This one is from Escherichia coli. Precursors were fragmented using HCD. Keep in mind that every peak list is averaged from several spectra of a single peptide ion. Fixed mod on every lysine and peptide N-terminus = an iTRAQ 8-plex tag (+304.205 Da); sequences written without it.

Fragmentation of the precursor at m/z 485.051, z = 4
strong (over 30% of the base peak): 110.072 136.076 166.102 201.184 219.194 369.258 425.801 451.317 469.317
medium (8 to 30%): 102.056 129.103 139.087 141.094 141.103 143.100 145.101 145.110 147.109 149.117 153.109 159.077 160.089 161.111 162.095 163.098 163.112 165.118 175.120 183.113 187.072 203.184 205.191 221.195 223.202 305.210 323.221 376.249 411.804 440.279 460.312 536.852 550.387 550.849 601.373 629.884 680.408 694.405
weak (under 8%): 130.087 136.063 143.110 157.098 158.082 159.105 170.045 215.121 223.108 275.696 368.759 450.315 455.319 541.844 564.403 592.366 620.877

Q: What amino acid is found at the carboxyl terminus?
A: Lysine, K.

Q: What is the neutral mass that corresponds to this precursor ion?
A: 1936.175 Da, found by subtracting 1.00728 from the m/z and multiplying the difference by 4.

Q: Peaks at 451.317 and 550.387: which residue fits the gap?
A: The match is valine (V): gap 99.070, residue mass 99.068.

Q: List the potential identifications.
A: KLSYTGEVK
P(correct): 99%
Next best: none

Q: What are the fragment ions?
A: 102.056 (imm E), 136.076 (imm Y), 275.696 (y2^2), 305.210 (cleaved tag), 369.258 (b1^2), 425.801 (b2^2), 451.317 (y1), 460.312 (b3-H2O^2), 469.317 (b3^2), 541.844 (b4-H2O^2), 550.387 (y2), 550.849 (b4^2), 592.366 (b5-H2O^2), 601.373 (b5^2), 620.877 (b6-H2O^2), 629.884 (b6^2), 694.405 (b7^2)

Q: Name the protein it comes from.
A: Transaldolase B (talB, P0A870), residues 262 to 270.

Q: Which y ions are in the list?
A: y1 and y2.

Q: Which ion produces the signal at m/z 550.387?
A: The peak at m/z 550.387 is y2: the last 2 residues (VK), charge 1+.

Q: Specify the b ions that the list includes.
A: b1, b2, b3, b4, b5, b6 and b7.